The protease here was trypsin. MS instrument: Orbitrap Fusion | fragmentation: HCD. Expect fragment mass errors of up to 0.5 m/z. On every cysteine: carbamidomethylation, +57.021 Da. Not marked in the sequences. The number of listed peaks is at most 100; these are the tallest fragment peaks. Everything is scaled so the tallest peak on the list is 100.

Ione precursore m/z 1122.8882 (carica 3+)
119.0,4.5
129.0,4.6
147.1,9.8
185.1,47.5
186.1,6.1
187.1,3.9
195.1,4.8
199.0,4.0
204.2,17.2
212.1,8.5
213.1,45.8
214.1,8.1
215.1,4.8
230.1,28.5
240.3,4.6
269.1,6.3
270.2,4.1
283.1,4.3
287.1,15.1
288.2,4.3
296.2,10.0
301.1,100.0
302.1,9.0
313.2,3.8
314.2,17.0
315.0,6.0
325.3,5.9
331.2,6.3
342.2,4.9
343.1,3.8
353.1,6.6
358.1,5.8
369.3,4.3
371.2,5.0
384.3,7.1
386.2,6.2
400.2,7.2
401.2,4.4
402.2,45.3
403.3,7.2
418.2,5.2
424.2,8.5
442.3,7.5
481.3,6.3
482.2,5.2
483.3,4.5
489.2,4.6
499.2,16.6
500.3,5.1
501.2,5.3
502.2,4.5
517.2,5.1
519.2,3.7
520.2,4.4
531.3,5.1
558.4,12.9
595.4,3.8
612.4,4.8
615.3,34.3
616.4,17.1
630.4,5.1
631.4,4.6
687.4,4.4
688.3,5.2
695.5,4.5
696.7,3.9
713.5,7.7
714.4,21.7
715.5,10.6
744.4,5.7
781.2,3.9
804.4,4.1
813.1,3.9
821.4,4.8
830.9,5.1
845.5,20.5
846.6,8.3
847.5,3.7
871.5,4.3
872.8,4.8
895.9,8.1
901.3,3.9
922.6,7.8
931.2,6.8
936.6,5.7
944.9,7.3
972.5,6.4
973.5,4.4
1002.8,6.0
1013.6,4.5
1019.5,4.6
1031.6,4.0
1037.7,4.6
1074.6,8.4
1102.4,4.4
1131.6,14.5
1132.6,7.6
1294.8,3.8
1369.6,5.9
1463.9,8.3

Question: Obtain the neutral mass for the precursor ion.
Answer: Neutral mass: 3365.643 Da; formula: (m/z − 1.00728) × 3.

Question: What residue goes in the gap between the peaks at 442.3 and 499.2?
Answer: Subtraction gives 56.9, which matches the residue mass of glycine (G) (57.0).

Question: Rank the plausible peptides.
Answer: VITQGMTGETGTFHTQQALAYGTQMVGGVTPGK (prob. 99%)

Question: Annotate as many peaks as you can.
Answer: 301.1 y3; 185.1 a2; 213.1 b2; 402.2 y4; 615.3 y7; 714.4 y8; 845.5 y9; 204.2 y2; 616.4 y7+i; 314.2 b3; 499.2 b5; 1131.6 y12; 558.4 y6; 715.5 y8+i; 296.2 b3-18; 147.1 y1; 424.2 b4-18; 1074.6 y11; 846.6 y9+i; 1132.6 y12+i; 442.3 b4; 403.3 y4+i; 384.3 y4-18; 481.3 b5-18; 501.2 y5; 500.3 b5+i; 630.4 b6; 195.1 b2-18; 129.0 y1-18; 1294.8 y13

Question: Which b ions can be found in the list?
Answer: b2, b3, b4, b5 and b6.

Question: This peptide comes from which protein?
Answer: Succinate--CoA ligase subunit alpha (sucD, A0ABU5LLZ6, Sphingomonas sanguinis), residues 11 to 43; number of other genes with the same peptide: 1.

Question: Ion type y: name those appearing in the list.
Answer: y1, y2, y3, y4, y5, y6, y7, y8, y9, y11, y12 and y13.

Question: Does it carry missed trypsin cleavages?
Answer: None.